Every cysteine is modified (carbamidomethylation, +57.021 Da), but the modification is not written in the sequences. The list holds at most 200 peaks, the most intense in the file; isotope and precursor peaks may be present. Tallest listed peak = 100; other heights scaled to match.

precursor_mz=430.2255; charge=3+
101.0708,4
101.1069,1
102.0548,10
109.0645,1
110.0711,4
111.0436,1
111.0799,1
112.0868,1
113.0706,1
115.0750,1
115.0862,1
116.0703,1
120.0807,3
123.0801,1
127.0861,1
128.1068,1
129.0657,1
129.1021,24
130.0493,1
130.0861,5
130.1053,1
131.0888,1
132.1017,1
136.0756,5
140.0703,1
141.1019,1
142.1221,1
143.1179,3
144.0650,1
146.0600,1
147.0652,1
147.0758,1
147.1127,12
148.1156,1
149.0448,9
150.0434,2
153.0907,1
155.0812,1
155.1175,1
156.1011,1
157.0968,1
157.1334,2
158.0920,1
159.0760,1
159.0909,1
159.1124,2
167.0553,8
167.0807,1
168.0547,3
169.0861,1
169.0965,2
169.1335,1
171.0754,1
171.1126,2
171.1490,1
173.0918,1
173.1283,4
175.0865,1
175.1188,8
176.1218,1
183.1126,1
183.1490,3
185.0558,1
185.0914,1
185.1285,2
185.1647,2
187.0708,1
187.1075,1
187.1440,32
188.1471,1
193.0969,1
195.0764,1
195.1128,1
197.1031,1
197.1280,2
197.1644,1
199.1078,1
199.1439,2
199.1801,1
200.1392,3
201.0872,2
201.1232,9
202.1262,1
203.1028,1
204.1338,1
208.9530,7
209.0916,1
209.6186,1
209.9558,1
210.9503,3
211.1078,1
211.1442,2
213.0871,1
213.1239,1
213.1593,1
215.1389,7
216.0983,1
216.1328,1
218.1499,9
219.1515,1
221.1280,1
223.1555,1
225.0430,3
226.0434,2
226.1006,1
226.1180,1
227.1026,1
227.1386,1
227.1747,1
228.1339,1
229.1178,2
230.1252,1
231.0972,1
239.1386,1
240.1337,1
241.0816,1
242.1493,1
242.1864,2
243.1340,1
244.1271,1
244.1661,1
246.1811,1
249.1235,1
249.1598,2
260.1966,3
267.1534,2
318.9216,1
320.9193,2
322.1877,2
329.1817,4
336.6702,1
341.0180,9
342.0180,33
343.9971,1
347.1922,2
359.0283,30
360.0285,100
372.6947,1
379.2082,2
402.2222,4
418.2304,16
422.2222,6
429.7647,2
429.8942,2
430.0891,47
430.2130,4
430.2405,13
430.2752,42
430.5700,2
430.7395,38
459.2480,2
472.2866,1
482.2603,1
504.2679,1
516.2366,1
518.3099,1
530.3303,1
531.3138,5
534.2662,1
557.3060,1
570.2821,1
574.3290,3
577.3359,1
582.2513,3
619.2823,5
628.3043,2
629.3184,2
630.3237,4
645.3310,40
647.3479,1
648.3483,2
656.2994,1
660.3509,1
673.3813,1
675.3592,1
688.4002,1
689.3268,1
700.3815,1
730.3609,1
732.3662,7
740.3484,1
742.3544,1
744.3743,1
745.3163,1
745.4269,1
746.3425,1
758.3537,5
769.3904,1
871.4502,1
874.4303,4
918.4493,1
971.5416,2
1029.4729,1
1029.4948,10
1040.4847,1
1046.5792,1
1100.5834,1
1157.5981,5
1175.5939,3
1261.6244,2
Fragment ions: immonium K = 101.1069 | immonium E = 102.0548 | y1-H2O = 129.1021 | y1-NH3 = 130.0861 | y1-H2O iso1 = 130.1053 | y1-NH3 iso1 = 131.0888 | y1 = 147.1127 | y1 iso1 = 148.1156 | y2-H2O = 200.1392 | y2-NH3 = 201.1232 | y2-NH3 iso1 = 202.1262 | y4(2+) = 209.6186 | y2 = 218.1499 | y2 iso1 = 219.1515 | b2 = 242.1864 | y3-H2O = 329.1817 | y3 = 347.1922 | y4 = 418.2304 | b4-H2O = 482.2603 | y5 = 531.3138 | b5 = 629.3184 | y6 = 660.3509 | a6 = 730.3609 | b6-H2O = 740.3484 | b6 = 758.3537 | y8 = 918.4493 | y9-H2O = 1029.4729
Interpretation: LKEEEEIAEAK
Conf.: fairly high
Modified residues: none
Chemical formula: C55H93N13O22
Calculated mass: 1287.6558 Da
Mass error: -0.9 ppm
Intensity explained: 15%
Bonds covered: 8 of 10
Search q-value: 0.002
Residues the ladder does not order: L1-K2

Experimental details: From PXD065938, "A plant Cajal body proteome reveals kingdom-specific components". Sample from Nicotiana benthamiana. The sample: material: leaf nuclear fractions and isolated Cajal bodies; extract: fluorescence-activated sorted nuclei and particles, crosslink reversed; method: label-free, Orbitrap Exploris 480, top20 HCD; pooled peak list. Protein digestion was performed with trypsin. Where isotope peaks gave a fragment's charge, it was converted to its singly charged m/z.